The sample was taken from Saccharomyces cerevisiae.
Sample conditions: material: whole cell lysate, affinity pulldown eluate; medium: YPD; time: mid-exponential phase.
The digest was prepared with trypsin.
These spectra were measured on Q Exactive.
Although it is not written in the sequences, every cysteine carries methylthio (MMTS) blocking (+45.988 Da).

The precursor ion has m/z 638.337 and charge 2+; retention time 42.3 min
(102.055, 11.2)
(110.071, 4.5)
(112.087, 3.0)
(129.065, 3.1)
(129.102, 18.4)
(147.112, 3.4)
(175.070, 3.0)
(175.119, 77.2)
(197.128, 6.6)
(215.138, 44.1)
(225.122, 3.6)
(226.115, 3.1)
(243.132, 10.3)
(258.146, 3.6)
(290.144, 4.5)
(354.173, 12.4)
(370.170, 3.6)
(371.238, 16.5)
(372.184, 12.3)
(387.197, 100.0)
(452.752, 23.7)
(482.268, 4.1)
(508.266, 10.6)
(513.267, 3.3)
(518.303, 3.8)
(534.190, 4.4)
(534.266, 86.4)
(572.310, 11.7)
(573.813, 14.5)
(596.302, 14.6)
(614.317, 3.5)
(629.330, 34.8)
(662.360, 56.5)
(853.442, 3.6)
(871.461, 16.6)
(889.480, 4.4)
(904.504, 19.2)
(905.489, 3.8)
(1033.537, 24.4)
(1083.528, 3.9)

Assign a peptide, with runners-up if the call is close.
1. ELEK[+114.0429]KFPDR	90%

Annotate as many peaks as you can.
102.055 [a1], 112.087 [imm R-NH3], 175.119 [y1], 215.138 [a2], 225.122 [b2-H2O], 243.132 [b2], 290.144 [y2], 370.170 [y3-NH3], 371.238 [internal-K[+114.0429]K], 372.184 [internal-EK[+114.0429]], 387.197 [y3], 452.752 [y6^2+], 508.266 [y7-H2O^2+], 518.303 [internal-K[+114.0429]KF], 534.266 [y4], 573.813 [y8^2+], 596.302 [b4-H2O], 614.317 [b4], 629.330 [parent-H2O^2+], 662.360 [y5], 871.461 [b6-H2O], 889.480 [b6], 904.504 [y6], 1033.537 [y7], 1083.528 [b8-H2O]